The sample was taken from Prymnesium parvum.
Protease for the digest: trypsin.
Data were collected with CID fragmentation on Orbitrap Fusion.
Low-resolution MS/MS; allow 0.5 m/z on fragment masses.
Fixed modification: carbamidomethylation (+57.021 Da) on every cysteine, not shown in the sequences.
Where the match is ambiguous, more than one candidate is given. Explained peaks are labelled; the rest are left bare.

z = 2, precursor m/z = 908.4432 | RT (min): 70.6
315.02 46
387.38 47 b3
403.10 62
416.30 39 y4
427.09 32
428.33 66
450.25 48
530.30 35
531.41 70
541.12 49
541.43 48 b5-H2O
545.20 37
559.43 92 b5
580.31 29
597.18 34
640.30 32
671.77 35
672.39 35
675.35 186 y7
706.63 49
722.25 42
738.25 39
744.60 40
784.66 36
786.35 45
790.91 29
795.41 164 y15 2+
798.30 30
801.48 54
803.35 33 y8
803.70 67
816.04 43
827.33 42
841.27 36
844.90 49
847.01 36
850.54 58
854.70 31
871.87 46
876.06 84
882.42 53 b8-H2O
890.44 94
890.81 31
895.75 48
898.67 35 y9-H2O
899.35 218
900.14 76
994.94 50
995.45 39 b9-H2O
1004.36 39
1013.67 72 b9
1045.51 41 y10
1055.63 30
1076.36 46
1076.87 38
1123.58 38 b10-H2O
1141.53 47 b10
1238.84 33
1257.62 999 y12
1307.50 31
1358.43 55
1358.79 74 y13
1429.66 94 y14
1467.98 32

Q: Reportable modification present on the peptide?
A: No, none to report.

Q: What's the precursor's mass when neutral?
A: From (m/z − 1.00728) × 2 we get 1814.872 Da.

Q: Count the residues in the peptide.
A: It has 17 residues.

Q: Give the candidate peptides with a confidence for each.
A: ILCATPDELQGSDVAAR, 0.99

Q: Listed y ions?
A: y4, y7, y8, y10, y12, y13, y14 and y15.

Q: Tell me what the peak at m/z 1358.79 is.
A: m/z 1358.79 is labelled y13, which refers to the last 13 residues (TPDELQGSDVAAR), charge 1+.

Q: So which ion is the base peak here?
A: m/z 1257.62 = y12; the last 12 residues (PDELQGSDVAAR), charge 1+.

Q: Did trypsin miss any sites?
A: No site was missed.